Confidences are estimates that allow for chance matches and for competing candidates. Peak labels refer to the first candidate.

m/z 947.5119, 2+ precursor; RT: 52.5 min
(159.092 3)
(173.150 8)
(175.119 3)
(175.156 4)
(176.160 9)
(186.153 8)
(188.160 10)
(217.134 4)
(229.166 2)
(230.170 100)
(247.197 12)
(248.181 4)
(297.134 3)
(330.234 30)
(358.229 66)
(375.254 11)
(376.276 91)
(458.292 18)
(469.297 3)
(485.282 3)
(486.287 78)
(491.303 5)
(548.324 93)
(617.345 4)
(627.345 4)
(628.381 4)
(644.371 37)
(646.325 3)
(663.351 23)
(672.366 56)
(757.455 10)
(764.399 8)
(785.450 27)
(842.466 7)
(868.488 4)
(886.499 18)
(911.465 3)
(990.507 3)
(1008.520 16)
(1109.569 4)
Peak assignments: {"159.092": "immonium W", "230.170": "whole tag", "330.234": "a1", "358.229": "b1", "376.276": "y1", "458.292": "a2", "486.287": "b2", "491.303": "y2", "548.324": "y3", "644.371": "a3", "646.325": "y4-NH3", "663.351": "y4", "672.366": "b3", "757.455": "a4", "764.399": "y5", "785.450": "b4", "868.488": "b5-H2O", "886.499": "b5", "911.465": "y6", "990.507": "y7-H2O", "1008.520": "y7", "1109.569": "y8"}
Best candidate: (+229.16)-QQWITPFTN(+0.98)GDK(+229.16)
Posterior probability: 0.99
Modified residues: a TMT 6/10/11-plex tag on the N-terminus, deamidation on N9 and a TMT 6/10/11-plex tag on K12
Calculated monoisotopic mass: 1893.0038 Da
Explained intensity: 87%
Bond coverage: 11 of 11
Protein match: Short-chain specific acyl-CoA dehydrogenase, mitochondrial (Acads, Q07417)
Protein's organism: Mus musculus
Measured neutral mass: 1893.009 Da
Residues whose order the peaks leave open: none

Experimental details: Species sampled: Mus musculus. Sample conditions: strain: C57BL/6 background; material: tibialis anterior muscle; health: mixed: healthy and Duchenne muscular dystrophy models; time: 80 weeks of age; multiplexed genotypes: wild type, mdx, mdx52 (3 mice each); fraction: IEF fraction 21. Proteins were digested with trypsin. Measured on Q Exactive (HCD).